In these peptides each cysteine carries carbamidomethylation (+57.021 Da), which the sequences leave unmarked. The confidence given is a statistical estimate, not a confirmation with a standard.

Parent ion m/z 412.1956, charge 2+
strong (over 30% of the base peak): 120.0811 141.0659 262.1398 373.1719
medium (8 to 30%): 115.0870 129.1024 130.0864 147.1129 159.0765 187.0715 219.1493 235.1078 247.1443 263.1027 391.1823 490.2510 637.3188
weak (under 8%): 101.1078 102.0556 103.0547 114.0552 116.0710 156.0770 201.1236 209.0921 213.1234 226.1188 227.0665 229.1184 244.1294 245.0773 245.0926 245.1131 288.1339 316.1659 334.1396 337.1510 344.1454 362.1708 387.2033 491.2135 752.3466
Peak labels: immonium K = 101.1078, immonium E = 102.0556, immonium F = 120.0811, y1-H2O+ = 129.1024, y1-NH3+ = 130.0864, y1+ = 147.1129, a2+ = 159.0765, b2+ = 187.0715, int. VE-CO = 201.1236, int. FV-CO = 219.1493, int. ED-H2O = 227.0665, int. VE = 229.1184, int. DF-CO = 235.1078, y2-H2O+ = 244.1294, int. ED = 245.0773, y2-NH3+ = 245.1131, int. FV = 247.1443, y2+ = 262.1398, int. DF = 263.1027, b3+ = 334.1396, int. VED = 344.1454, int. DFV = 362.1708, y3-H2O+ = 373.1719, y3+ = 391.1823, y4+ = 490.2510, int. DFVE = 491.2135, y5+ = 637.3188, y6+ = 752.3466
Candidate sequences:
  ADFVEDK	99%
Modifications: none
Molecular formula: C36H54N8O14
Monoisotopic mass: 822.3759 Da
Cleavages seen: 6 of 6
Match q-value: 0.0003

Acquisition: The biological source of the sample is Rattus norvegicus. Scent marks, urine or clitoral gland extracts diluted in 25 mM ammonium bicarbonate, in-solution trypsin digestion; nanoLC C18 (50 cm) 3-40% acetonitrile gradient, Q Exactive or Q Exactive HF, DDA top-10 HCD, label-free quantification. Experimental condition: method: nanoLC-MS/MS, data-dependent acquisition, label-free. Protease for the digest: trypsin.